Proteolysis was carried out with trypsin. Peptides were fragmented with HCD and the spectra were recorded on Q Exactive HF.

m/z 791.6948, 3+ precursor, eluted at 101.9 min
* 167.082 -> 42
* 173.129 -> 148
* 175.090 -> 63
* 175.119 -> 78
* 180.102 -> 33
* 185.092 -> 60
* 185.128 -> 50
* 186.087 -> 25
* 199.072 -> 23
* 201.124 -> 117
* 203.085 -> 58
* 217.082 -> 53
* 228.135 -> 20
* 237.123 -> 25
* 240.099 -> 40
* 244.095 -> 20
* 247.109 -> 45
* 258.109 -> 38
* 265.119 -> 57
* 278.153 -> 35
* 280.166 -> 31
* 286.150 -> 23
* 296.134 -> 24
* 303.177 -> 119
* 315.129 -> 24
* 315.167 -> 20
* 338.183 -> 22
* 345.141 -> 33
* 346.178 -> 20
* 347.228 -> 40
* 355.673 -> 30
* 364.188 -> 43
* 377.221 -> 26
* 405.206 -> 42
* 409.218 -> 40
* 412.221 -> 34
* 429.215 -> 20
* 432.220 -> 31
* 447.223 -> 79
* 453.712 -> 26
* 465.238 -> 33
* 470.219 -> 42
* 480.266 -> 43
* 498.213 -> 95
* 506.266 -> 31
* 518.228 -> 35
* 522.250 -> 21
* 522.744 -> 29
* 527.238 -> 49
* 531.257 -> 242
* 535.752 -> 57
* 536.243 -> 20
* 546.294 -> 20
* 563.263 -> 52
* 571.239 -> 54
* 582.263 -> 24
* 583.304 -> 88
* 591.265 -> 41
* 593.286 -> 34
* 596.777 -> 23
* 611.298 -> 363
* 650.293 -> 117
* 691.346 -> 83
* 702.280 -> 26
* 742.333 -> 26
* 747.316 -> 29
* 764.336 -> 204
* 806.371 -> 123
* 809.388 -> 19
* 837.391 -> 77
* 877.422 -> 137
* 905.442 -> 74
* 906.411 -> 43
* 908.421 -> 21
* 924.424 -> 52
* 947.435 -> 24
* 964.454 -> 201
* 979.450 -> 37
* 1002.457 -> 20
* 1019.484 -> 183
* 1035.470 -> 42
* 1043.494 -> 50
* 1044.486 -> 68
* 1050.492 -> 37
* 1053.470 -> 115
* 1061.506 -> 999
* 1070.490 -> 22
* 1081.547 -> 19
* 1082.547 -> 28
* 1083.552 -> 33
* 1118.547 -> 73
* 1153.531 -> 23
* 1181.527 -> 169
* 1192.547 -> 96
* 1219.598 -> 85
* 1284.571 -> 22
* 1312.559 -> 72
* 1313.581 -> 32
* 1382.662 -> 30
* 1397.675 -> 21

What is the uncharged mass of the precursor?
By the relation M = (m/z − 1.00728) × 3, M is 2372.063 Da.

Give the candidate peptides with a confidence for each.
1. MAASHLPESEQMPSLNSMEQR, probability 99%

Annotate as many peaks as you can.
167.082 int(PS-18), 173.129 int(SL-28), 175.090 a2, 175.119 y1, 185.092 int(PS), 199.072 int(ES-18), 201.124 int(SL), 203.085 b2, 217.082 int(ES), 228.135 int(LN), 240.099 int(EQ-18), 258.109 int(EQ), 286.150 y2-17, 296.134 int(ASH), 303.177 y2, 315.167 int(SLN), 338.183 int(SHL), 345.141 int(SEQ), 409.218 int(ASHL), 412.221 int(PSLN), 429.215 int(MPSL), 432.220 y3, 453.712 b9-18(2+), 470.219 a5, 498.213 b5, 518.228 b10-18(2+), 522.250 y9-18(2+), 522.744 y9-17(2+), 527.238 b10(2+), 531.257 y9(2+), 563.263 y4, 571.239 int(PESEQ), 582.263 b11-18(2+), 583.304 a6, 591.265 b11(2+), 593.286 b6-18, 596.777 y10(2+), 611.298 b6, 650.293 y5, 702.280 int(PESEQM), 747.316 y6-17, 764.336 y6, 837.391 b8, 877.422 y7, 906.411 b9-18, 924.424 b9, 947.435 y8-17, 964.454 y8, 1043.494 y9-18, 1044.486 y9-17, 1053.470 b10, 1061.506 y9, 1153.531 a11, 1181.527 b11, 1192.547 y10, 1284.571 a12, 1312.559 b12

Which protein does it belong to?
Vitellogenin-2 (vit-2, P05690, Caenorhabditis elegans), residues 77 to 97.

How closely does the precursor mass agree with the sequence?
Error +2.8 ppm vs. calculated m/z 791.6926.

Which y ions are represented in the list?
y1, y2, y3, y4, y5, y6, y7, y8, y9 and y10.